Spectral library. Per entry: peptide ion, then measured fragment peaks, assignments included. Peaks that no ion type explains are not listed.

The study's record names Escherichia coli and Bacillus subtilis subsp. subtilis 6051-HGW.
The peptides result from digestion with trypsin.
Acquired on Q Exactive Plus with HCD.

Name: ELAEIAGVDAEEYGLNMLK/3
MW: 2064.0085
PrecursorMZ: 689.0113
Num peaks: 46
147.112 26 y1
159.076 14 DA-CO internal
173.091 5 AE-CO internal
187.071 15 DA internal
201.087 66 AE internal
215.104 4 VD internal
215.139 29 a2
218.096 6 NM-CO internal
228.135 4 LN internal
241.081 5 EE-H2O internal
242.150 5 IAG internal
243.133 20 b2
246.090 6 NM internal
259.093 9 EE internal
260.197 23 y2
272.123 19 GVD internal
285.156 15 GLN internal
296.160 21 b3-H2O
314.171 33 b3
316.114 14 DAE internal
330.130 4 AEE internal
343.161 17 AGVD internal
359.174 7 LNM internal
391.238 19 y3
425.201 34 b4-H2O
443.214 24 b4
488.257 6 y4-NH3
505.280 34 y4
528.302 5 a5
538.287 8 b5-H2O
556.302 15 b5
609.321 8 b6-H2O
618.365 19 y5
627.336 16 b6
666.343 8 b7-H2O
675.386 100 y6
684.359 18 b7
783.427 6 b8
838.445 72 y7
898.457 15 b9
949.488 6 y8-H2O
967.496 50 y8
1078.525 6 y9-H2O
1096.532 22 y9
1167.571 8 y10
1282.607 26 y11
ID confidence: 99%

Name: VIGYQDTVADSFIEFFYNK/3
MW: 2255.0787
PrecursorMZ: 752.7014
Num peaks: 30
185.165 52 a2
187.070 8 AD internal
213.159 22 b2
243.133 29 IE internal
244.093 33 QD internal
244.129 7 y2-NH3
261.155 62 y2
267.148 8 FF-CO internal
277.117 10 EF internal
295.143 9 FF internal
407.190 7 y3-NH3
424.225 35 y3
463.218 7 DSFI internal
561.309 7 b5
571.289 52 y4
718.354 69 y5
759.369 20 b7-H2O
777.378 23 b7
847.396 100 y6
858.428 7 b8-H2O
876.443 25 b8
947.485 8 b9
960.481 56 y7
1062.511 9 b10
1107.551 19 y8
1131.532 32 b11-H2O
1149.537 11 b11
1194.577 10 y9
1309.604 9 y10
1380.648 11 y11
ID confidence: 99%